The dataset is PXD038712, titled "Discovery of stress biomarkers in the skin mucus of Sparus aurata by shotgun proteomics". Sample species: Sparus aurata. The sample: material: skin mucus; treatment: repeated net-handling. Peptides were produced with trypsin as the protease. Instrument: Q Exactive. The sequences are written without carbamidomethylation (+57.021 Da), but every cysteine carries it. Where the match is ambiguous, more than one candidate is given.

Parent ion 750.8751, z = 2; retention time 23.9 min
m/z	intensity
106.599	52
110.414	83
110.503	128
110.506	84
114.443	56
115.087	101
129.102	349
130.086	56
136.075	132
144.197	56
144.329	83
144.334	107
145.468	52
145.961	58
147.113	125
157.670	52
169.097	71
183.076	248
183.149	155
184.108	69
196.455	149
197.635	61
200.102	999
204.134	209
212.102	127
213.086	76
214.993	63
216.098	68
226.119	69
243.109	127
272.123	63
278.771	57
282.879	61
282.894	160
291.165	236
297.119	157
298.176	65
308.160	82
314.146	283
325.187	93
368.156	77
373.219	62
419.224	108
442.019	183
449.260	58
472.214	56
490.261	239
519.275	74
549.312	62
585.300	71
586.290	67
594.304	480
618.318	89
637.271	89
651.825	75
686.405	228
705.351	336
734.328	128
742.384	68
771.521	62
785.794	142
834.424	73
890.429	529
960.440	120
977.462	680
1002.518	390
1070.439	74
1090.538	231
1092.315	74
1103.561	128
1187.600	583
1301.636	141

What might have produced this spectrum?
AQNPLSGQSQAQSGK (99%)

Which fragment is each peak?
129.10: y1-H2O; 130.09: y1-NH3; 147.11: y1; 183.08: b2-NH3; 184.11: int. NP-CO; 200.10: b2; 204.13: y2; 212.10: int. NP; 216.10: int. QS; 243.11: int. QN; 291.17: y3; 297.12: b3-NH3; 298.18: int. PLS; 314.15: b3; 325.19: int. NPL; 419.22: y4; 490.26: y5; 585.30: y12-H2O(2+); 594.30: y12(2+); 618.32: y6; 705.35: y7; 890.43: y9; 960.44: y10-NH3; 977.46: y10; 1090.54: y11; 1187.60: y12; 1301.64: y13